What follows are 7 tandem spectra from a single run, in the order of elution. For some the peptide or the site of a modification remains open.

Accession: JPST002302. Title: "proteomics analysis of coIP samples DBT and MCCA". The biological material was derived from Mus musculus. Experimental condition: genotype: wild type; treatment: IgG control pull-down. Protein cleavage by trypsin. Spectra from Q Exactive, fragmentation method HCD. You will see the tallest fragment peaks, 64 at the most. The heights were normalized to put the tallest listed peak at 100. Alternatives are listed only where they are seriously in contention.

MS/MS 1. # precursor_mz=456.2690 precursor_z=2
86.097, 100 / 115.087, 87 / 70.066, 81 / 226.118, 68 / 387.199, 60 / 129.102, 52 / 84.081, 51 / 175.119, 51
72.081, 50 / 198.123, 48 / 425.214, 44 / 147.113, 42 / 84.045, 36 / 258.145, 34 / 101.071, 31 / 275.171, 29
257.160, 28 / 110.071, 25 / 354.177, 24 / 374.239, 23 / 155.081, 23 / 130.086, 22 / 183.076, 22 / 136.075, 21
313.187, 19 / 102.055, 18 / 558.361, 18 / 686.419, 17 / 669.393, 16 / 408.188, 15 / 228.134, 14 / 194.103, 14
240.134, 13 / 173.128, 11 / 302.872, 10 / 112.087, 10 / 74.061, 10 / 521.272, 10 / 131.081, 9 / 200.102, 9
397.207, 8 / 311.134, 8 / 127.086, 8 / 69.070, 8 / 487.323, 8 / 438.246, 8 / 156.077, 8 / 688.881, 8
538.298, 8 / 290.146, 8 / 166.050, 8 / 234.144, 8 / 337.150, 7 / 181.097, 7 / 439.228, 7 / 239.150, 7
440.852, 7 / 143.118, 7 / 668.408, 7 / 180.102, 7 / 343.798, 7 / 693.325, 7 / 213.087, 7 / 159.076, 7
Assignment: [+26.0157]-AQQALVQK
Confidence: good
Modifications: an acetaldehyde adduct on the N-terminus; Explained intensity: 63%; Cleavages seen: 6 of 7; Protein's organism: Mus musculus; Observed mass: 910.523 Da
Ions assigned:
70.066  a1
72.081  immonium V
84.045  immonium Q-NH3
84.081  immonium K-NH3
86.097  immonium L/I
101.071  immonium Q
129.102  y1-H2O
130.086  y1-NH3
147.113  y1
198.123  a2
200.102  QA internal
226.118  b2
228.134  VQ internal
257.160  y2-H2O
258.145  y2-NH3
275.171  y2
313.187  QAL internal
337.150  b3-NH3
354.177  b3
374.239  y3
408.188  b4-NH3
425.214  b4
487.323  y4
521.272  b5-NH3
538.298  b5
558.361  y5
669.393  y6-NH3
686.419  y6

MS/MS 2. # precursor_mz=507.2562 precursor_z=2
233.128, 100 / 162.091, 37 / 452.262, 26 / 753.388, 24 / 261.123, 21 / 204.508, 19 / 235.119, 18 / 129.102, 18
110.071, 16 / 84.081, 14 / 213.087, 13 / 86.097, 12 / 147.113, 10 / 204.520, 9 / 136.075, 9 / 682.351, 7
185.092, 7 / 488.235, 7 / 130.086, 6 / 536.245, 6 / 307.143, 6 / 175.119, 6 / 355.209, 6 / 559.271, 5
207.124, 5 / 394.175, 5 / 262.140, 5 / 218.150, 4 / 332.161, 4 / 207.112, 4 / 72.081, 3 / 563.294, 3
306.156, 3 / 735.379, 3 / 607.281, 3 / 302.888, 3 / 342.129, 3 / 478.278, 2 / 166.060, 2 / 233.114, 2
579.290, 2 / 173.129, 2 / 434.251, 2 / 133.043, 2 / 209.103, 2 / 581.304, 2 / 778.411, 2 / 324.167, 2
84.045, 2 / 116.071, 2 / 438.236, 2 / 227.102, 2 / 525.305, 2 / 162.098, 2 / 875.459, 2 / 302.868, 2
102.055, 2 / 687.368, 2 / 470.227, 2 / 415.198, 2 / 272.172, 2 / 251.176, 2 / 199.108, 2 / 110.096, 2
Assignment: [+26.0157]-AYATEPHAK
Confidence: fair
Observed mass: 1012.498 Da
Ions assigned:
84.045  immonium E-H2O
84.081  immonium K-NH3
102.055  immonium E
110.071  immonium H
129.102  y1-H2O
130.086  y1-NH3
136.075  immonium Y
147.113  y1
199.108  EP-CO internal
207.124  PH-CO internal
209.103  HA internal
218.150  y2
227.102  EP internal
233.128  a2
235.119  PH internal
261.123  b2
306.156  PHA internal
332.161  b3
355.209  y3
415.198  b4-H2O
434.251  y4-H2O
452.262  y4
563.294  y5-H2O
581.304  y5
682.351  y6
735.379  y7-H2O
753.388  y7

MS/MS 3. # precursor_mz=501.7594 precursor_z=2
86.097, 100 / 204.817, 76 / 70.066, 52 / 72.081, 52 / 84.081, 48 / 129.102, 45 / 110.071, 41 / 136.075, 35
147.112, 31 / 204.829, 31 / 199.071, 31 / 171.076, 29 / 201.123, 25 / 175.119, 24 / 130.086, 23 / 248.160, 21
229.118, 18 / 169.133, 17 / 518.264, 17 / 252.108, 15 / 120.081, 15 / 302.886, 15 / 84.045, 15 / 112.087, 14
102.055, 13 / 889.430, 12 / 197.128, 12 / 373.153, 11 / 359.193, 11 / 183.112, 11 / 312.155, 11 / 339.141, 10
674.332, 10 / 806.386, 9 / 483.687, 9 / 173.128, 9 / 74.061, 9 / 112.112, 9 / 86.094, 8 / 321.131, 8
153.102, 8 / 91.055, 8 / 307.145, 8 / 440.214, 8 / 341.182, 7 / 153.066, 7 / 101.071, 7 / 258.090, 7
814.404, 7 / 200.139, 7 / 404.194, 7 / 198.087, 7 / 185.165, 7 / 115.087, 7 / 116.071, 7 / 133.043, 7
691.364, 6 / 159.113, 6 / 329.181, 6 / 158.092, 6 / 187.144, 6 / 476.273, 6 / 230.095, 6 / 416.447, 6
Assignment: [+26.0157]-LGDQSVETK
Confidence: tentative
Observed mass: 1001.504 Da
Ions assigned:
72.081  immonium V
74.061  immonium T
84.045  immonium E-H2O
84.081  immonium K-NH3
86.097  immonium L/I
101.071  immonium Q
102.055  immonium E
112.112  a1
129.102  y1-H2O
130.086  y1-NH3
147.112  y1
169.133  a2
197.128  b2
248.160  y2
312.155  b3
359.193  y3-H2O
440.214  b4
476.273  y4
674.332  y6-NH3
691.364  y6
806.386  y7

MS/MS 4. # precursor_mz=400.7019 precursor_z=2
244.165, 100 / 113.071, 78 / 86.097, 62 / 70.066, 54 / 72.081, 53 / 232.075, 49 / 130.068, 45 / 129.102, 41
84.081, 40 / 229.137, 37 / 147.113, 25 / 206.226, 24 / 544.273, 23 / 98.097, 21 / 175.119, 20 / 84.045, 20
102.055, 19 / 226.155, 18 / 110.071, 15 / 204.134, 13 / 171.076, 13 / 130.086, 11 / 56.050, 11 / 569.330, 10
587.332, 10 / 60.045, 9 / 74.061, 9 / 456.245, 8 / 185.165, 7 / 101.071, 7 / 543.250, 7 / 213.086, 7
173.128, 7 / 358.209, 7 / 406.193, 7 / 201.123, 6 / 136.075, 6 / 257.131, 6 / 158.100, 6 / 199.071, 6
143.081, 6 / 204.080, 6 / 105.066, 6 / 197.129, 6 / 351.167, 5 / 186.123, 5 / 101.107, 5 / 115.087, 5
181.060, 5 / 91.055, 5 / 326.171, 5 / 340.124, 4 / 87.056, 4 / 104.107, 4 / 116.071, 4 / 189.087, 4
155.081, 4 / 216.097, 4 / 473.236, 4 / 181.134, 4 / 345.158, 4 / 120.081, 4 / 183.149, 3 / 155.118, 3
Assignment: [+26.0157]-VMADNPK
Confidence: good
Modifications: an acetaldehyde adduct on the N-terminus; Explained intensity: 44%; Cleavages seen: 5 of 6; Protein's organism: Mus musculus; Observed mass: 799.389 Da
Ions assigned:
70.066  immonium P
72.081  immonium V
84.081  immonium K-NH3
87.056  immonium N
98.097  a1
101.107  immonium K
129.102  y1-H2O
130.086  y1-NH3
147.113  y1
226.155  y2-H2O
229.137  a2
244.165  y2
257.131  b2
358.209  y3
473.236  y4
544.273  y5

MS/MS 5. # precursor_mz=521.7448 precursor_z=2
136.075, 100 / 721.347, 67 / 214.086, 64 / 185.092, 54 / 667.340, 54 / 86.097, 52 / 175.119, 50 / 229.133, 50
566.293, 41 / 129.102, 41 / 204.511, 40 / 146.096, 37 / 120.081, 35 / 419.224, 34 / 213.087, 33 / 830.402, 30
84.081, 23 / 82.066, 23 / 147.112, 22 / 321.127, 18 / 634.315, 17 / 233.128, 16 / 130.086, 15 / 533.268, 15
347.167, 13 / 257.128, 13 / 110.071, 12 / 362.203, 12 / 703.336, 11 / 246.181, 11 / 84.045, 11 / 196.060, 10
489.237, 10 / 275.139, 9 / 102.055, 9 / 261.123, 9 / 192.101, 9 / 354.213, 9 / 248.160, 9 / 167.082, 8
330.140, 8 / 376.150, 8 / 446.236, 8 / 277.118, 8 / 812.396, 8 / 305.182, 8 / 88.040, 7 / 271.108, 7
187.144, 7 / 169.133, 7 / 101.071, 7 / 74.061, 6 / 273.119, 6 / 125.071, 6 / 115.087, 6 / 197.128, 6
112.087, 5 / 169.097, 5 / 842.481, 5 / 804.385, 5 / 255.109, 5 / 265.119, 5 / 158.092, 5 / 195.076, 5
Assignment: DPYTFGGGTK
Confidence: firm
Modifications: none; Explained intensity: 45%; Cleavages seen: 8 of 9; Observed mass: 1041.475 Da
Ions assigned:
74.061  immonium T
84.081  immonium K-NH3
88.040  a1
120.081  immonium F
129.102  y1-H2O
130.086  y1-NH3
136.075  immonium Y
147.112  y1
185.092  a2
195.076  b2-H2O
213.087  b2
248.160  y2
273.119  GGGT internal
275.139  y6-NH3²⁺
305.182  y3
362.203  y4
376.150  b3
419.224  y5
566.293  y6
667.340  y7
812.396  y8-H2O
830.402  y8

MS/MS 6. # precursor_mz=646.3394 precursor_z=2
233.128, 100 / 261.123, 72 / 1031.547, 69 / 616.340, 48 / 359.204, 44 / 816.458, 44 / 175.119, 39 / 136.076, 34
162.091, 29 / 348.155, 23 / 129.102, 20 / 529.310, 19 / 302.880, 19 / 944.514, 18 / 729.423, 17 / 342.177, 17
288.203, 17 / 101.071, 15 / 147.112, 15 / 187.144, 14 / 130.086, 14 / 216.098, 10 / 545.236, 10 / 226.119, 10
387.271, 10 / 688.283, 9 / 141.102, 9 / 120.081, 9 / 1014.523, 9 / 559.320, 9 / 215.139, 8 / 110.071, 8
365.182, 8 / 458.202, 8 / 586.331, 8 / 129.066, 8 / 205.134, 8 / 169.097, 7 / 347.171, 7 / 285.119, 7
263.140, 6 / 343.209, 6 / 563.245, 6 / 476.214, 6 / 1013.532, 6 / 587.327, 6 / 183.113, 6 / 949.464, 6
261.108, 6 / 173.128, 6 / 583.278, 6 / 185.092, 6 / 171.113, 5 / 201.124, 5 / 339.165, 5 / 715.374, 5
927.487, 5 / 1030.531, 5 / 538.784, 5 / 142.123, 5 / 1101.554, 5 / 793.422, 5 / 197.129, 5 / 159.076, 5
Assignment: [+26.0157]-YASQSISGIPSR
Confidence: fair
Observed mass: 1290.664 Da
Ions assigned:
101.071  immonium Q
136.076  immonium Y
159.076  AS internal
162.091  a1
171.113  GI internal
173.128  SI-CO internal
175.119  y1
183.113  SI-H2O internal
185.092  PS internal
201.124  SI internal
216.098  SQ internal
233.128  a2
261.123  b2
342.177  y3-NH3
348.155  b3
359.204  y3
458.202  b4-H2O
476.214  b4
529.310  y5
545.236  b5-H2O
563.245  b5
616.340  y6
729.423  y7
816.458  y8
927.487  y9-NH3
944.514  y9
1013.532  y10-H2O
1014.523  y10-NH3
1031.547  y10

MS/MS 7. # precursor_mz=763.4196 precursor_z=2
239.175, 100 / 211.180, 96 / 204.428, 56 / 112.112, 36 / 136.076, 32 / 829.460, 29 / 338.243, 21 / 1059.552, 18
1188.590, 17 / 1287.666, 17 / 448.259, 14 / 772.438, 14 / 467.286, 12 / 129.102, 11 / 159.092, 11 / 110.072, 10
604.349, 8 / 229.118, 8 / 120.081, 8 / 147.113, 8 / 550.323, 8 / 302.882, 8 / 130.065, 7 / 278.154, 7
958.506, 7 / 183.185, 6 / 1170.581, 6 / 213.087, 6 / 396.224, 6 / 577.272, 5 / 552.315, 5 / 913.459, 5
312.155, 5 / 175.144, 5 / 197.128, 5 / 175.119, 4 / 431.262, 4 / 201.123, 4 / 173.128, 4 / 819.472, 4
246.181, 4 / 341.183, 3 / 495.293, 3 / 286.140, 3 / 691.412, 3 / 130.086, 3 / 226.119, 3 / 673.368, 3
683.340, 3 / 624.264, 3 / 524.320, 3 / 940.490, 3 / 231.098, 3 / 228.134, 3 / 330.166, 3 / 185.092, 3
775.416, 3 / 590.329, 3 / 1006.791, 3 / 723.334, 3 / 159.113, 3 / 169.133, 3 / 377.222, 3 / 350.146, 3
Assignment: [+26.0157]-VLVETEGPAGVAVMK
Confidence: good
Modifications: an acetaldehyde adduct on the N-terminus; Explained intensity: 63%; Cleavages seen: 11 of 14; Protein's organism: Mus musculus; Observed mass: 1524.825 Da
Ions assigned:
129.102  y1-H2O
130.086  y1-NH3
147.113  y1
201.123  VE-CO internal
211.180  a2
213.087  ET-H2O internal
226.119  GPA internal
228.134  AGV internal
229.118  VE internal
231.098  ET internal
239.175  b2
278.154  y2
312.155  VET-H2O internal
330.166  VET internal
338.243  b3
377.222  y3
396.224  PAGVA internal
448.259  y4
467.286  b4
495.293  PAGVAV internal
550.323  b5-H2O
604.349  y6
772.438  y8
829.460  y9
940.490  y10-H2O
958.506  y10
1059.552  y11
1170.581  y12-H2O
1188.590  y12
1287.666  y13